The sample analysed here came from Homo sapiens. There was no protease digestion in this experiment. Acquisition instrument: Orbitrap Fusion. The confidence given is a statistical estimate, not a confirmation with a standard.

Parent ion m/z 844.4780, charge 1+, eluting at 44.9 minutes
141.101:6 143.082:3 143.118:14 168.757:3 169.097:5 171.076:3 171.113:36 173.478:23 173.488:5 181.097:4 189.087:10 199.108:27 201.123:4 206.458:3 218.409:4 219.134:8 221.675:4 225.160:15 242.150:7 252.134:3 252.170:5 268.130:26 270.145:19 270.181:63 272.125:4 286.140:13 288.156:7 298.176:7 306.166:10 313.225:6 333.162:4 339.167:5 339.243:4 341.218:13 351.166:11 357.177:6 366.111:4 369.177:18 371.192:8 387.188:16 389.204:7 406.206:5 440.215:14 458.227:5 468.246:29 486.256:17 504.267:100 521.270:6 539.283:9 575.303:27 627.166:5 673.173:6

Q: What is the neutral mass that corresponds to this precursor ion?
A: First m/z − 1.00728, then × 1: 843.471 Da.

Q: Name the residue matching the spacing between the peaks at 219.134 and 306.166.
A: The spacing comes out at 87.032. That corresponds to serine (S), residue mass 87.032.

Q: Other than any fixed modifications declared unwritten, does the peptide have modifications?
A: Modifications to report: none.

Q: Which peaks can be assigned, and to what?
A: 141.101 int. AP-CO | 143.118 a2 | 169.097 int. AP | 171.076 int. TS-H2O | 171.113 b2 | 181.097 int. PT-H2O | 189.087 int. TS | 199.108 int. PT | 201.123 y2-H2O | 219.134 y2 | 252.134 int. APT-H2O | 268.130 int. PTS-H2O | 270.145 int. APT | 270.181 b3 | 286.140 int. PTS | 288.156 y3-H2O | 306.166 y3 | 313.225 a4 | 341.218 b4 | 357.177 int. APTS | 387.188 int. PTST | 389.204 y4-H2O | 486.256 y5-H2O | 504.267 y5 | 575.303 y6

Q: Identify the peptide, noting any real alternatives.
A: AVVAPTSTV
Chance of being right: 98%

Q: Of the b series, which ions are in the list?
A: b2, b3 and b4.

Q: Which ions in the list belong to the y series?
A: y2, y3, y5 and y6.

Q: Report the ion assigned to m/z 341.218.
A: mz=341.218; ion=b4; description=the first 4 residues (AVVA), charge 1+